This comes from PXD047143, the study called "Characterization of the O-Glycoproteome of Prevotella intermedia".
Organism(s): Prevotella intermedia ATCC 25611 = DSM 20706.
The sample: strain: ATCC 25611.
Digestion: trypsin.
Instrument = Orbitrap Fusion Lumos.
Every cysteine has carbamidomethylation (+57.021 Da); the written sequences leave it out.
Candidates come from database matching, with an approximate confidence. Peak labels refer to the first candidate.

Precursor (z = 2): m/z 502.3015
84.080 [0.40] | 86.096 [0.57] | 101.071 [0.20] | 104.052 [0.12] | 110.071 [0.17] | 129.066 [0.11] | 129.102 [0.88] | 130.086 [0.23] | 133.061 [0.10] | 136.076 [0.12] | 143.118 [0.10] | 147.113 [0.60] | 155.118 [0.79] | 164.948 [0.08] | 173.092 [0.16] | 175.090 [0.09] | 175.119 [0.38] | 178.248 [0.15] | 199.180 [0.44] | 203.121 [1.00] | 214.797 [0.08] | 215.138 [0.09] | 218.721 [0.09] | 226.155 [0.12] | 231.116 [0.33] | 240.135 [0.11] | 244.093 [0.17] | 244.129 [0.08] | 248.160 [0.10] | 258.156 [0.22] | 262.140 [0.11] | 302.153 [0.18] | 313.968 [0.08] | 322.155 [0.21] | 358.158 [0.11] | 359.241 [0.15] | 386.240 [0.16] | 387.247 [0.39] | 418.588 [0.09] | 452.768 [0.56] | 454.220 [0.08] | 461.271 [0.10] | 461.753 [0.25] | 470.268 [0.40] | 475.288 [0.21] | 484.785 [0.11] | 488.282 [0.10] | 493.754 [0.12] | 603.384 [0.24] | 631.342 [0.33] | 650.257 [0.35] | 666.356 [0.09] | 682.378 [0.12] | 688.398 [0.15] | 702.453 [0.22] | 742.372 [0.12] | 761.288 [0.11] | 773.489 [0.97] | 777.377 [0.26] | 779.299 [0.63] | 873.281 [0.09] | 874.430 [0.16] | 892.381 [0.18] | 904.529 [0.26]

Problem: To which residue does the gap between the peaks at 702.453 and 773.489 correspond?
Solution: Gap 71.036: alanine (A), residue mass 71.037.

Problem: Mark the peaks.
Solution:
y1 +K 147.11
y2 +T 248.16
y4 +NL 475.29
y5 +K 603.38
y6 +V 702.45
y7 +A 773.49
y7 2+ 387.25
y8 +M 904.53
y8 2+ 452.77
b2 +VM 231.12
b3 +A 302.15
y1-H2O 129.10
y1-NH3 130.09
a2 203.12
immonium K-NH3 84.08
immonium L/I 86.10
immonium M 104.05

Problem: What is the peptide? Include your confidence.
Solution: VMAVKNLTK (confidence 0.99)

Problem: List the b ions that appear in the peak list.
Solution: b2 and b3.